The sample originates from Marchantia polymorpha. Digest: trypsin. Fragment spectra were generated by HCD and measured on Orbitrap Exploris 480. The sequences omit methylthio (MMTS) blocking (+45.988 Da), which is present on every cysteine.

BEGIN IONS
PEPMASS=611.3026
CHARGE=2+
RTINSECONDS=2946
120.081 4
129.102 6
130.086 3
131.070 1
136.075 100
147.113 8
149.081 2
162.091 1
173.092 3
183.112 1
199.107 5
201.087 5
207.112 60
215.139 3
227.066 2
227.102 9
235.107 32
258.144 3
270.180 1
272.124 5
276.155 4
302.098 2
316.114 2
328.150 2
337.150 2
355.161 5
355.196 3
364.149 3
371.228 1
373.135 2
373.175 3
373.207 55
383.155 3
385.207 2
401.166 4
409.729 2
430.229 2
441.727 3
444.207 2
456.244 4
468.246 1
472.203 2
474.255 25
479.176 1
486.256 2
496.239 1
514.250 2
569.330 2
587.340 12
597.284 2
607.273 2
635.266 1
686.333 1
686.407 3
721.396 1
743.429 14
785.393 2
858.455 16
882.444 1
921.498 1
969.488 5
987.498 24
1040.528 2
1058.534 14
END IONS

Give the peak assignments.
m/z 147.113: y1
m/z 276.155: y2
m/z 373.207: y3
m/z 474.255: y4
m/z 587.340: y5
m/z 686.407: y6
m/z 743.429: y7
m/z 858.455: y8
m/z 987.498: y9
m/z 1058.534: y10
m/z 235.107: b2
m/z 364.149: b3
m/z 479.176: b4
m/z 635.266: b6
m/z 129.102: y1-H2O
m/z 130.086: y1-NH3
m/z 258.144: y2-H2O
m/z 355.196: y3-H2O
m/z 456.244: y4-H2O
m/z 569.330: y5-H2O
m/z 969.488: y9-H2O
m/z 1040.528: y10-H2O
m/z 207.112: a2
m/z 607.273: a6
m/z 173.092: int AE-CO
m/z 199.107: int TP
m/z 201.087: int AE
m/z 215.139: int IT
m/z 227.102: int PE
m/z 270.180: int GVI
m/z 272.124: int N[Deamidated]GV
m/z 302.098: int EN[Deamidated]G
m/z 316.114: int AEN[Deamidated]
m/z 328.150: int TPE
m/z 371.228: int GVIT
m/z 373.135: int AEN[Deamidated]G
m/z 385.207: int N[Deamidated]GVI
m/z 401.166: int EN[Deamidated]GV
m/z 136.075: imm. Y

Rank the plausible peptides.
YAEN[Deamidated]GVITPEK (prob. 0.99)

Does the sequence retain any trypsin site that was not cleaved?
None.

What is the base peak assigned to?
The peak at m/z 136.075 is assigned to imm. Y, which represents the immonium ion of tyrosine.

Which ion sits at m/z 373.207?
The m/z 373.207 peak is y3, meaning the last 3 residues (PEK), charge 1+.